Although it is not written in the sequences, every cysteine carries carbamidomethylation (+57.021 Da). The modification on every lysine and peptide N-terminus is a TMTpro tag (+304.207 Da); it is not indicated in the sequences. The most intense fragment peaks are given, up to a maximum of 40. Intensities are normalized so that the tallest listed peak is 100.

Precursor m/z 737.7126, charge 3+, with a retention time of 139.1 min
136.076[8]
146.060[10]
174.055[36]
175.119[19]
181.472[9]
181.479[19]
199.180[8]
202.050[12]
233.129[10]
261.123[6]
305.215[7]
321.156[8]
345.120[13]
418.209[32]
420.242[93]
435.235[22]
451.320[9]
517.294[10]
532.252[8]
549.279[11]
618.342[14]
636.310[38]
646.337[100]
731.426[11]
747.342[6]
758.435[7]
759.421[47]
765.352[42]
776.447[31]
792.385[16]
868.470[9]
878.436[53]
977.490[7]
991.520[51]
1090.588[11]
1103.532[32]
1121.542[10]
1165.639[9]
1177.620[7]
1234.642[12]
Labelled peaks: 136.076 -> imm. Y, 175.119 -> y1, 233.129 -> PY-CO internal, 261.123 -> PY internal, 305.215 -> cleaved tag, 321.156 -> y2-NH3, 418.209 -> y3-NH3, 420.242 -> b1, 435.235 -> y3, 517.294 -> b2, 532.252 -> y4-NH3, 549.279 -> y4, 618.342 -> a3, 636.310 -> y5, 646.337 -> b3, 731.426 -> a4, 747.342 -> y6-H2O, 759.421 -> b4, 765.352 -> y6, 878.436 -> y7, 977.490 -> b5, 991.520 -> y8, 1090.588 -> y9, 1103.532 -> b7-H2O, 1121.542 -> b7, 1177.620 -> y10, 1234.642 -> y11
Interpretation: DPELW[Dioxidation]GSVLLESNPYR (prob. 0.90)
Mods: dioxidation on W5; Formula: C93[13C]7H152N22[15N]2O32; Theoretical neutral mass: 2210.1180 Da; Precursor mass error: -0.9 ppm; Neutral mass: 2210.116 Da

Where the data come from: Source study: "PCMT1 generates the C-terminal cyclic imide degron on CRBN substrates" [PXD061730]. The study's record names Homo sapiens and Mus musculus. Conditions of this sample: run type: fraction series; material: hippocampus; tmt channels: wild type and Crbn knockout mice (4 each); fraction: 14. Peptides were produced with trypsin as the protease. Fragmentation by HCD; spectra measured on Orbitrap Eclipse.